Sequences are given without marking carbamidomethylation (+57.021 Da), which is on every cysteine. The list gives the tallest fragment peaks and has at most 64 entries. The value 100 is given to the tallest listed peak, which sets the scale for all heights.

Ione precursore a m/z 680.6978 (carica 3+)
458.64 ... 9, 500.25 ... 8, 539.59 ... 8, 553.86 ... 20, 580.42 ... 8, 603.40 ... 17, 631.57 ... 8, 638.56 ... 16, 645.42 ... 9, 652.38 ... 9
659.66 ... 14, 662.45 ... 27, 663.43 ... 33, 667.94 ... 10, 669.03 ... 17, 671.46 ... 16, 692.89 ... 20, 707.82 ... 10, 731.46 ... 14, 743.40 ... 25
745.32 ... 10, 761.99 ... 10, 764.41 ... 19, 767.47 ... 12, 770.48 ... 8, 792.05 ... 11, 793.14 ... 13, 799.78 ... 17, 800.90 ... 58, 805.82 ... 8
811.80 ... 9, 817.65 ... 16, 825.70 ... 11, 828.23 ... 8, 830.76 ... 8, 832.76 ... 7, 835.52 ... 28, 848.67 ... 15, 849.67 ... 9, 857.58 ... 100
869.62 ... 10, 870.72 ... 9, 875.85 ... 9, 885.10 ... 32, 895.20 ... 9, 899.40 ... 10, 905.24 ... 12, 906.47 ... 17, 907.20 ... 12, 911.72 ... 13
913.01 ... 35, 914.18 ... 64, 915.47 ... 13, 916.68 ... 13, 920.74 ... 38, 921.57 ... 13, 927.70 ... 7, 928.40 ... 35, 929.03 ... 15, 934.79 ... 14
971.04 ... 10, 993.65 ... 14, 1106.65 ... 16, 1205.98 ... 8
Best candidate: SLNHILAEDIVATYDIPR
Assignment confidence: firm
Molecular formula: C91H146N24O29
Calculated monoisotopic mass: 2039.0688 Da
Bonds covered: 8 of 17
Organism: Staphylococcus aureus
Neutral mass: 2039.072 Da
Assigned peaks:
  500.25 y4
  663.43 y5
  764.41 y6
  835.52 y7
  920.74 y16(2+)
  993.65 b9
  1106.65 b10
  553.86 b10(2+)
  603.40 b11(2+)
  885.10 b16(2+)
  645.42 y5-H2O
  731.46 b7-H2O
  761.99 b14-H2O(2+)

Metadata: The material is from Staphylococcus aureus subsp. aureus str. Newman. Enzyme: trypsin. The data were collected using CID fragmentation. Low-resolution MS/MS; allow 0.5 m/z on fragment masses.